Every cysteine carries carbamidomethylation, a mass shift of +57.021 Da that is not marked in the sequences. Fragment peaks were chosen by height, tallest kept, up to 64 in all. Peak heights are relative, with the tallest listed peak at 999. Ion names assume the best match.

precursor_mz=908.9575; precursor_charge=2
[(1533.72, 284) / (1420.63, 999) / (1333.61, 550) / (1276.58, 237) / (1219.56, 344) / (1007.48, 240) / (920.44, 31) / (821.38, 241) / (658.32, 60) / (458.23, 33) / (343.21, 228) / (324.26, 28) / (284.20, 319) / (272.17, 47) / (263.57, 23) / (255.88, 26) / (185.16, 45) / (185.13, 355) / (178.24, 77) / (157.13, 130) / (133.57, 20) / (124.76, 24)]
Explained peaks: 272.17 y2 +PR; 343.21 y3 +A; 458.23 y4 +D; 658.32 y6 +AE; 821.38 y7 +Y; 920.44 y8 +V; 1007.48 y9 +S; 1219.56 y11 +PN[Deamidated]; 1276.58 y12 +G; 1333.61 y13 +G; 1420.63 y14 +S; 1533.72 y15 +I; 185.13 b2 +AI; 284.20 b3 +V; 157.13 a2
Best candidate: AIVISGGPN[Deamidated]SVYAEDAPR (prob. 0.98)
Calculated mass: 1815.9003 Da | Precursor error: +0.1 ppm | Cleavages seen: 13 of 17 | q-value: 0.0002 | Residues whose order the peaks leave open: A1-I2, P8-N9, A13-E14, P17-R18

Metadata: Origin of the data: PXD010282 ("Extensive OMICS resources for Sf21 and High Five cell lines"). Species listed for the study: Spodoptera frugiperda and Trichoplusia ni. Protease: trypsin. Fragment peaks have been charge-reduced to 1+ wherever their charge could be determined.